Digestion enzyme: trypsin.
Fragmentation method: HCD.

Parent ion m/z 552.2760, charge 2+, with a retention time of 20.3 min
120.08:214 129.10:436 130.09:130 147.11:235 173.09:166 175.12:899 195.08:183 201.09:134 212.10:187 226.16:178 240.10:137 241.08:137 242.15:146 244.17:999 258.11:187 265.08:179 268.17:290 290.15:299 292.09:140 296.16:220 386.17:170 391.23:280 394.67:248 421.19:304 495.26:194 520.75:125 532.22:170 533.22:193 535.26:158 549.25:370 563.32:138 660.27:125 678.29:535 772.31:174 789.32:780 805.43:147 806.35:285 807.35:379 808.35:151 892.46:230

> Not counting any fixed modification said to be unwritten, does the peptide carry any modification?
No.

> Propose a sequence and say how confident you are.
NPSNQTAFPK (prob. 0.99)

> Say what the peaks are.
244.17 (y2), 129.10 (y1-H2O), 391.23 (y3), 147.11 (y1), 892.46 (y8), 120.08 (immonium F), 495.26 (y9++), 212.10 (b2), 195.08 (b2-NH3), 226.16 (y2-H2O), 805.43 (y7), 563.32 (y5), 130.09 (y1-NH3)